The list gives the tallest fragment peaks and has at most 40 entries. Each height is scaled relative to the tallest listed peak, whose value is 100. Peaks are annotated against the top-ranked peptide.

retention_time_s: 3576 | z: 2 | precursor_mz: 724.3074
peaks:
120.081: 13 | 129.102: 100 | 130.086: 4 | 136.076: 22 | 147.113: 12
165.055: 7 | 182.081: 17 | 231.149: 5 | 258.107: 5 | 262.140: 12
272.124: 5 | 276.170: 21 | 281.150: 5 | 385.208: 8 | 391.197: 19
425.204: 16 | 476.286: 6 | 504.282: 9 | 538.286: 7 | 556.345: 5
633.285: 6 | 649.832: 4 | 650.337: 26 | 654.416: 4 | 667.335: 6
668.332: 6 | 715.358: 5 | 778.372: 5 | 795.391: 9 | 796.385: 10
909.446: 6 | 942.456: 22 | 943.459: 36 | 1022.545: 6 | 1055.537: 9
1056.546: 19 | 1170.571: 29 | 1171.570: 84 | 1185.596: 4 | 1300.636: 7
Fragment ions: y1 at 182.081 | y2 at 281.150 | b3 at 258.107 | immonium Y at 136.076
Possible sequences:
1. GEADAMSLDGGYVY	60%
Observed mass: 1446.600 Da

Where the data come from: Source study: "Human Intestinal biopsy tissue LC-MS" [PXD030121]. Sample origin: Homo sapiens. Sample conditions: material: colon biopsy tissue; clinical group: severe ulcerative colitis; treatment: none (no infliximab history). The proteins underwent trypsin digestion. The peptide ions were fragmented by HCD; the mass spectrometer was Orbitrap Exploris 480.